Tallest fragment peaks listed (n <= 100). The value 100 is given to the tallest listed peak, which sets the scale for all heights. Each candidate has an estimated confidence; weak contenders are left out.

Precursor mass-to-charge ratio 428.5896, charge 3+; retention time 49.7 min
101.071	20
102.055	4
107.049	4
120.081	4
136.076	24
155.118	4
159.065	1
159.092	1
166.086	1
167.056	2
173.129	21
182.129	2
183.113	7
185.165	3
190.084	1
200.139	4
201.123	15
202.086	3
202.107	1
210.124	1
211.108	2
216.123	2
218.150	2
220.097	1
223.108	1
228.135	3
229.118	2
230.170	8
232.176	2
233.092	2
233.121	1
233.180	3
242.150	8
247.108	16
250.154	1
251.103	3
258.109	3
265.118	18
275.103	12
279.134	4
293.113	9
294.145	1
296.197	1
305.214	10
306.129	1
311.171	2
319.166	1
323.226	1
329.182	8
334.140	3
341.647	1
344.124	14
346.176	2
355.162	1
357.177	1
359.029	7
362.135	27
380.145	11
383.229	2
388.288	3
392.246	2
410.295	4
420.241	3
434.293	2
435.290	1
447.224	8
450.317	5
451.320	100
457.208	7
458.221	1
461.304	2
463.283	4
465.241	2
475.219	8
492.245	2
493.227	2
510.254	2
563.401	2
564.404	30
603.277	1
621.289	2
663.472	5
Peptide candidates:
#1 EYSLQVLK[TMTpro]: high
Molecular formula: C53[13C]7H99N11[15N]2O17
Calculated monoisotopic mass: 1282.7457 Da
Mass error: +1.0 ppm
Explained intensity: 69%
Protein: Serine hydroxymethyltransferase, mitochondrial (SHMT2, P34897)
Protein positions: 349-356
Measured neutral mass: 1282.747 Da
Residues the ladder does not order: E1-Y2
Interpreted peaks: y1 = 451.320, y2 = 564.404, y3 = 663.472, b2 = 293.113, b3 = 380.145, b4 = 493.227, b5 = 621.289, y1-NH3 = 434.293, b2-H2O = 275.103, b3-H2O = 362.135, b4-H2O = 475.219, b5-H2O = 603.277, a1 = 102.055, a2 = 265.118, int. SL-CO = 173.129, int. SL-H2O = 183.113, int. QV-CO = 200.139, int. SL = 201.123, int. YS-CO = 223.108, int. QV = 228.135, int. YS-H2O = 233.092, int. LQ = 242.150, int. YS = 251.103, int. SLQ-H2O = 311.171, int. SLQ = 329.182, int. YSLQ = 492.245, imm(Q) = 101.071, imm(Y) = 136.076, intact tag = 305.214

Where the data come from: Organism of origin: Homo sapiens. PC3 cells treated with gemfibrozil or DMSO, heat-challenged at several temperatures, soluble proteins digested, TMT16 labelled and pooled per temperature, fractionated offline, analysed on a Q Exactive. Conditions of this sample: strain: PC3; fraction: 7. The peptides result from digestion with trypsin. Instrument: Q Exactive, HCD.